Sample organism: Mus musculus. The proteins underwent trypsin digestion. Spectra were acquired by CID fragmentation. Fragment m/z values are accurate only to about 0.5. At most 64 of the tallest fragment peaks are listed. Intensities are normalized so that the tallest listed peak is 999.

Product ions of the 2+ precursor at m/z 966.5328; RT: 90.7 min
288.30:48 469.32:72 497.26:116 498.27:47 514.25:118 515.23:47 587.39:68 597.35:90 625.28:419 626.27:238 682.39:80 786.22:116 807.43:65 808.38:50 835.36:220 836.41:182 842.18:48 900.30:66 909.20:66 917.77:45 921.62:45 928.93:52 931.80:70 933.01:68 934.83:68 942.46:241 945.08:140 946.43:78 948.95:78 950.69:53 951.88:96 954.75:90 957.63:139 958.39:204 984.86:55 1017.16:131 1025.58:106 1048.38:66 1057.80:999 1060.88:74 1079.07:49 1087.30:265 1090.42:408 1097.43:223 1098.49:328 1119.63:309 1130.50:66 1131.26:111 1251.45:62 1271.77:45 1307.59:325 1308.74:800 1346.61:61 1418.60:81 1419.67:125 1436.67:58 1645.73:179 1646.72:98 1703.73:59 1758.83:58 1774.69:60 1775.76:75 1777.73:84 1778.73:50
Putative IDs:
- [TMT6plex]-GPLQPLPGTC[Carbamidomethyl]PAPEIR (99%)
Modified residues: a TMT 6/10/11-plex tag on the N-terminus and carbamidomethylation on C10; Molecular formula: C83[13C]4H143N22[15N]O24S; Error: +0.5 ppm; Intensity explained: 34%; Backbone bonds with an ion: 8 of 15; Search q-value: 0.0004; From protein: Plexin-D1 (Plxnd1, Q3UH93); Location: 881-896; Protein's organism: Mus musculus; Measured neutral mass: 1931.051 Da; Stretches of unproven order: P2-L3, P5-L6, P7-T9, P11-A12, P13-E14, I15-R16
Explained peaks: y2 288.30, a3 469.32, b3 497.26, b3 13C 498.27, y4 514.25, y4 13C 515.23, a4 597.35, b4 625.28, y6 682.39, a6 807.43, b6 835.36, y7 842.18, precursor-H2O^2 957.63, precursor-NH3^2 958.39, b9 1090.42, y10 1097.43, y12 1307.59, b12 or y13-NH3 1418.60, y15 1645.73, y15 13C 1646.72